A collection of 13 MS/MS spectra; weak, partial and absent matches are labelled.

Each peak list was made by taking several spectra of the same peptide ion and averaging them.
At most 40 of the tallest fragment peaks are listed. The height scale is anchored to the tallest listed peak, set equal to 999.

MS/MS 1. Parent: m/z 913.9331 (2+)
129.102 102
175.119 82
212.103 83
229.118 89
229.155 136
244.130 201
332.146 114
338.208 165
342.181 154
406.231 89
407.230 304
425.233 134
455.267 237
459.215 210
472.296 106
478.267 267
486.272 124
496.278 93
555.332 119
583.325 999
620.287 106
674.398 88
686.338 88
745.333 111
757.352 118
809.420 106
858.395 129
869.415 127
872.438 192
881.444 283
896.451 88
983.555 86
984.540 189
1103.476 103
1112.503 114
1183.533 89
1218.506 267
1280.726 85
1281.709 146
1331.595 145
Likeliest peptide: Q(pyro)IISAIDNMTHSEQEK, almost certain, 99%
Formula: C76H123N21O29S; Order not shown by the fragments: Q1-I3, N8-M9, S12-K16
Peaks accounted for: 620.287 is y5 | 757.352 is y6 | 858.395 is y7 | 1103.476 is y9 | 1218.506 is y10 | 1331.595 is y11 | 745.333 is y13^2 | 338.208 is b3 | 425.233 is b4 | 496.278 is b5 | 129.102 is y1-H2O | 407.230 is b4-H2O | 478.267 is b5-H2O

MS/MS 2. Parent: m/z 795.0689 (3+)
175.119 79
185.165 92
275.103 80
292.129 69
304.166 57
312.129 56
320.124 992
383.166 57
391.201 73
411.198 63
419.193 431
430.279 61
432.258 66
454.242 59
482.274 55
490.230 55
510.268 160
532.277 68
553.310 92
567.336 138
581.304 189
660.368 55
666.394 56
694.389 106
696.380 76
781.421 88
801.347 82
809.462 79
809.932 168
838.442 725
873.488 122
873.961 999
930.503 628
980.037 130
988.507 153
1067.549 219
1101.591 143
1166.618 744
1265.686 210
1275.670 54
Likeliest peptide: QVC(cam)N(deam)LADPVGQVIDGGVLDSGLR, highly likely, 90%
Formula: C100H167N29O36S; Source protein: Gamma-glutamyl phosphate reductase (proA, P07004); Residues: 82-104; Order not shown by the fragments: Q1-V12, G15-V17, L18-D19, S20-L22
Peaks accounted for: 175.119 is y1 | 432.258 is y4 | 660.368 is y6 | 873.488 is y9 | 988.507 is y10 | 1101.591 is y11

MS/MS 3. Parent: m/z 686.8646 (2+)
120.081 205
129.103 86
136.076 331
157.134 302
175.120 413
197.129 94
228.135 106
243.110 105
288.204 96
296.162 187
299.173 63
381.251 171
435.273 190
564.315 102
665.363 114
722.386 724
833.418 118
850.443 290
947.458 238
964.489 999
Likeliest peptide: Q(pyro)IAINQGTEFIR, almost certain, 99%
Formula: C61H97N17O19; Source protein: Flagellar L-ring protein (flgH, P0A6S0); Residues: 168-179; Order not shown by the fragments: Q1-A3
Peaks accounted for: 175.120 is y1 | 288.204 is y2 | 435.273 is y3 | 564.315 is y4 | 665.363 is y5 | 722.386 is y6 | 850.443 is y7 | 964.489 is y8 | 296.162 is b3 | 833.418 is y7-NH3 | 947.458 is y8-NH3 | 197.129 is a2 | 228.135 is internal-IN | 243.110 is internal-NQ | 299.173 is internal-AIN | 120.081 is imm F

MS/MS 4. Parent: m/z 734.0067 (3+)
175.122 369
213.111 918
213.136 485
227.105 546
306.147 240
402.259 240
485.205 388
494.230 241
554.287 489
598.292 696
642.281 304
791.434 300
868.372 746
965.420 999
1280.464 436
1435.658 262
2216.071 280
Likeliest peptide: Q(pyro)FPEIVDFYLPPEGC(cam)SYR, highly likely, 90%
Formula: C103H142N22O30S; Source protein: 3-octaprenyl-4-hydroxybenzoate carboxy-lyase (ubiD, P0AAB4); Residues: 347-364; Order not shown by the fragments: Q1-E4, V6-L10, P12-E13, G14-C15, S16-Y17
Peaks accounted for: 175.122 is y1 | 213.111 is y3^2 | 642.281 is y5 | 868.372 is y7 | 965.420 is y8 | 485.205 is b4 | 598.292 is b5 | 227.105 is internal-PE | 554.287 is internal-PEIVD

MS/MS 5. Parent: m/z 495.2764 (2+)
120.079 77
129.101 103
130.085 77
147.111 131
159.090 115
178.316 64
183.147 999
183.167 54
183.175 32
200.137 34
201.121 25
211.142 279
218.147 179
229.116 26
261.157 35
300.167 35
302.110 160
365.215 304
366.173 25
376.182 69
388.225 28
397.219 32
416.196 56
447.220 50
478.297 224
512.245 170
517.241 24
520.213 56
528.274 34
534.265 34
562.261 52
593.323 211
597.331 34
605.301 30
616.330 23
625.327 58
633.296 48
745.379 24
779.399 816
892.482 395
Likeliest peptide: PLWDIFAK, almost certain, 99%
Formula: C50H72N10O11; Source protein: Cytosol non-specific dipeptidase (pepD, P15288); Residues: 11-18; Order not shown by the fragments: none
Peaks accounted for: 147.111 is y1 | 218.147 is y2 | 365.215 is y3 | 478.297 is y4 | 593.323 is y5 | 779.399 is y6 | 892.482 is y7 | 211.142 is b2 | 397.219 is b3 | 512.245 is b4 | 625.327 is b5 | 129.101 is y1-H2O | 130.085 is y1-NH3 | 200.137 is y2-H2O | 201.121 is y2-NH3 | 183.147 is a2 | 597.331 is a5 | 229.116 is internal-DI | 261.157 is internal-IF | 300.167 is internal-LW | 302.110 is internal-WD | 376.182 is internal-DIF | 447.220 is internal-DIFA | 528.274 is internal-LWDI | 562.261 is internal-WDIF | 120.079 is imm F | 159.090 is imm W

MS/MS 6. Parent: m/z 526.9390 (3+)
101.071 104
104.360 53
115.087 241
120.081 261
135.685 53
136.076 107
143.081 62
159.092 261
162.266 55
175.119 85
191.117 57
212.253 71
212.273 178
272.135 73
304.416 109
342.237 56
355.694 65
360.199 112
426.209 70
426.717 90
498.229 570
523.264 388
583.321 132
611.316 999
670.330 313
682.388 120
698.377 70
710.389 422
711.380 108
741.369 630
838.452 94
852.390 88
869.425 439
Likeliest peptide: RDPELVQAFYNAR, almost certain, 99%
Formula: C70H107N21O21; Source protein: NAD-dependent protein deacylase (cobB, P75960); Residues: 83-95; Order not shown by the fragments: R1-D2, P3-E4, N11-A12
Peaks accounted for: 175.119 is y1 | 360.199 is y3 | 523.264 is y4 | 670.330 is y5 | 741.369 is y6 | 869.425 is y7 | 272.135 is b2 | 498.229 is b4 | 611.316 is b5 | 710.389 is b6 | 355.694 is b6^2 | 838.452 is b7 | 852.390 is y7-NH3 | 583.321 is a5 | 682.388 is a6 | 101.071 is imm Q | 120.081 is imm F | 136.076 is imm Y

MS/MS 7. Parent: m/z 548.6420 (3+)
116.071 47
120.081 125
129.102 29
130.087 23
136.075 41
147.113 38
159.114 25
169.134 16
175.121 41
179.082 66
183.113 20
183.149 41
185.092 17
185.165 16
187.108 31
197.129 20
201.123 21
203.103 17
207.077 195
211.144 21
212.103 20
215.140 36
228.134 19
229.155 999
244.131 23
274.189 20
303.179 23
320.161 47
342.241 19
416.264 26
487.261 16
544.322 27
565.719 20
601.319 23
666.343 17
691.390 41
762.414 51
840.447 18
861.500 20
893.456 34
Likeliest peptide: QVIDLDVGLFQLAGR, almost certain, 99%
Formula: C74H122N20O22; Source protein: NAD-capped RNA hydrolase NudC (nudC, P32664); Residues: 70-84; Order not shown by the fragments: Q1-V2, I3-V7, A13-G14
Peaks accounted for: 175.121 is y1 | 303.179 is y3 | 416.264 is y4 | 544.322 is y5 | 691.390 is y6 | 861.500 is y8 | 228.134 is b2 | 840.447 is b8 | 666.343 is b6-H2O | 120.081 is imm F

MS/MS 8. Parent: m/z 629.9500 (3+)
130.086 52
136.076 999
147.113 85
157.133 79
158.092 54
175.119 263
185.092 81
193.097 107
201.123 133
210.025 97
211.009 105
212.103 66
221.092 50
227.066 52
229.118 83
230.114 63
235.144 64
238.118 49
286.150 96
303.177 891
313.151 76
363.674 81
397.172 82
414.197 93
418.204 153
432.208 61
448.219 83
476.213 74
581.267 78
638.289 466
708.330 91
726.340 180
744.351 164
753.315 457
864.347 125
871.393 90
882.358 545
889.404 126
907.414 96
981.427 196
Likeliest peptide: QTTTPGTGYVEDGYDQR, almost certain, 99%
Formula: C79H118N22O32; Source protein: Vitamin B12 transporter BtuB (btuB, P06129); Residues: 340-356; Order not shown by the fragments: Q1-T2, P5-G8
Peaks accounted for: 175.119 is y1 | 303.177 is y2 | 418.204 is y3 | 581.267 is y4 | 638.289 is y5 | 753.315 is y6 | 882.358 is y7 | 981.427 is y8 | 230.114 is b2 | 432.208 is b4 | 744.351 is b8 | 907.414 is b9 | 158.092 is y1-NH3 | 286.150 is y2-NH3 | 864.347 is y7-H2O | 871.393 is y16-H2O^2 | 212.103 is b2-H2O | 313.151 is b3-H2O | 414.197 is b4-H2O | 726.340 is b8-H2O | 889.404 is b9-H2O | 193.097 is internal-GY-CO | 201.123 is internal-VE-CO | 221.092 is internal-GY | 229.118 is internal-VE | 476.213 is internal-PGTGY | 136.076 is imm Y

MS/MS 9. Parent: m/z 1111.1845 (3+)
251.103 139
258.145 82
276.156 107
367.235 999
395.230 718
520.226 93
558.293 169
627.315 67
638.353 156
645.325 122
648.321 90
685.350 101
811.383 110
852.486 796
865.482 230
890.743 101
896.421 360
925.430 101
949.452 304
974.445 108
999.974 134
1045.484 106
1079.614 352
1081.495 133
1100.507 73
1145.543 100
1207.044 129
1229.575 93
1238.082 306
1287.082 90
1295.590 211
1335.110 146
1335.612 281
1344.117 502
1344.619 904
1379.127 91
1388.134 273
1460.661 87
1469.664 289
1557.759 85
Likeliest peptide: Q(pyro)IGIYSPN(deam)GQQYTPQDREQVAYYKEDEK, almost certain, 99%
Formula: C147H215N37O52; Source protein: Pyruvate dehydrogenase E1 component (aceE, P0AFG8); Residues: 535-562; Order not shown by the fragments: Q1-I4, G9-Q10, Q11-Y12, P14-D16, R17-V20, E25-D26, E27-K28
Peaks accounted for: 276.156 is y2 | 520.226 is y4 | 648.321 is y5 | 811.383 is y6 | 974.445 is y7 | 1045.484 is y8 | 1557.759 is y12 | 949.452 is y15^2 | 999.974 is y16^2 | 1145.543 is y18^2 | 1238.082 is y20^2 | 1295.590 is y21^2 | 1344.117 is y22^2 | 395.230 is b4 | 558.293 is b5 | 645.325 is b6 | 258.145 is y2-H2O | 1287.082 is y21-NH3^2 | 1335.110 is y22-H2O^2 | 1335.612 is y22-NH3^2 | 1379.127 is y23-NH3^2 | 1460.661 is y24-NH3^2 | 627.315 is b6-H2O | 896.421 is b9-H2O | 367.235 is a4 | 251.103 is internal-YS | 1344.619 is y22^2 M+1

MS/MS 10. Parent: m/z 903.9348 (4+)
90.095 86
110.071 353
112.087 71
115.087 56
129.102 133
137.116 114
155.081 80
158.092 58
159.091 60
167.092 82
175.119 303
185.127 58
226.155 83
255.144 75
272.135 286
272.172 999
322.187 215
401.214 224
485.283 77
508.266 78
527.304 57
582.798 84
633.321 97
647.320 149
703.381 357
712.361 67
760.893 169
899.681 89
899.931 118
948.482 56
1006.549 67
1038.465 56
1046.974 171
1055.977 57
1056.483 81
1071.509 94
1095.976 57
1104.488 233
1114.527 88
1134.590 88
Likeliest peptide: RDVRPPAGWEEPGASNNSGDN(deam)GSPKAPRPVDEPR, highly likely, 90%
Formula: C151H234N50O54; Source protein: ATP-dependent zinc metalloprotease FtsH (ftsH, P0AAI3); Residues: 596-629; Order not shown by the fragments: R1-D2, V3-R4, P5-E10, P12-D20, G22-R28, P29-D31
Peaks accounted for: 175.119 is y1 | 272.172 is y2 | 401.214 is y3 | 712.361 is y6 | 703.381 is y13^2 | 760.893 is y14^2 | 272.135 is b2 | 527.304 is b4 | 582.798 is b10^2 | 647.320 is b11^2 | 1046.974 is b20^2 | 1104.488 is b21^2 | 1071.509 is b31^3 | 1114.527 is b32^3 | 158.092 is y1-NH3 | 255.144 is y2-NH3 | 948.482 is y8-NH3 | 1038.465 is b20-NH3^2 | 1095.976 is b21-NH3^2 | 899.681 is prec-NH3^4 | 155.081 is internal-PG | 226.155 is internal-PK | 112.087 is imm R-NH3 | 159.091 is imm W | 899.931 is prec-NH3^4 M+1

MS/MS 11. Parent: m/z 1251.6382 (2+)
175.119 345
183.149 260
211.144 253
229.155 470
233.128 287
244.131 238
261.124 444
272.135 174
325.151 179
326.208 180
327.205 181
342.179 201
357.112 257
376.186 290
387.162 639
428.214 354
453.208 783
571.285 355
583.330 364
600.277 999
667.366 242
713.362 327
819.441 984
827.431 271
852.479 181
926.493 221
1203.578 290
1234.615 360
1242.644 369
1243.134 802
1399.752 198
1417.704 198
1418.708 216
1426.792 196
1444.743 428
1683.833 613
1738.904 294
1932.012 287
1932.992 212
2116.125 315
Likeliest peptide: RDDAIPQVALTASVMDAMLELSR, about even, 60%
Peaks accounted for: 175.119 is y1 | 819.441 is y7 | 1932.012 is y18 | 2116.125 is y20 | 272.135 is b2 | 387.162 is b3 | 571.285 is b5 | 1683.833 is b16 | 1242.644 is prec-H2O^2 | 1243.134 is prec-NH3^2 | 1932.992 is y18 M+1

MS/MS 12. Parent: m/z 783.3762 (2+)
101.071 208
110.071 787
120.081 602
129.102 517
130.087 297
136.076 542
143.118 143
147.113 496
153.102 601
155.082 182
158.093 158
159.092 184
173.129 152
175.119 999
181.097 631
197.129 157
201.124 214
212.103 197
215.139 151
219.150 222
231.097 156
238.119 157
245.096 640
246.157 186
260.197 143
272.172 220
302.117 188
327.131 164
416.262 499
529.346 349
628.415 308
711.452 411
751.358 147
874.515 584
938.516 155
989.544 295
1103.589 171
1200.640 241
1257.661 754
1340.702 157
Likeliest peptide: PM(ox)GPNDYM(ox)VIGLAR, almost certain, 99%
Formula: C67H108N18O21S2; Source protein: PTS system mannose-specific EIIAB component (manX, P69797); Residues: 155-168; Order not shown by the fragments: P1-M2, P4-D6, Y7-M8, G11-L12
Peaks accounted for: 175.119 is y1 | 246.157 is y2 | 416.262 is y4 | 529.346 is y5 | 628.415 is y6 | 938.516 is y8 | 245.096 is b2 | 302.117 is b3 | 158.093 is y1-NH3 | 711.452 is y7-CH4SO | 874.515 is y8-CH4SO | 989.544 is y9-CH4SO | 1103.589 is y10-CH4SO | 1200.640 is y11-CH4SO | 1257.661 is y12-CH4SO | 181.097 is b2-CH4SO | 238.119 is b3-CH4SO | 327.131 is internal-PND | 136.076 is imm Y

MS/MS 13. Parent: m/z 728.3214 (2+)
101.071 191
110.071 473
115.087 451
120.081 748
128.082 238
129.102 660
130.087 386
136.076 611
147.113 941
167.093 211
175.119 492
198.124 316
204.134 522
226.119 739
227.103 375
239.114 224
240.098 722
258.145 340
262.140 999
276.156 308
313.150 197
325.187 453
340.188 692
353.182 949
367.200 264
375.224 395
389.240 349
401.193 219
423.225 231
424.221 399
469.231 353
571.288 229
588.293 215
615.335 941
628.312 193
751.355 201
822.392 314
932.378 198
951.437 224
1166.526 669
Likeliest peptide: PQSQEAYGC(cam)M(ox)LR, highly likely, 90%
Formula: C59H94N18O21S2; Source protein: Glutamate/aspartate import solute-binding protein (gltI, P37902); Residues: 228-239; Order not shown by the fragments: P1-Q2, Q4-L11
Peaks accounted for: 175.119 is y1 | 226.119 is b2 | 313.150 is b3 | 588.293 is y5-CH4SO | 751.355 is y6-CH4SO | 822.392 is y7-CH4SO | 951.437 is y8-CH4SO | 1166.526 is y10-CH4SO | 198.124 is a2 | 101.071 is imm Q | 136.076 is imm Y

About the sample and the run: The sample was sourced from Escherichia coli. Ion dissociation was performed by HCD.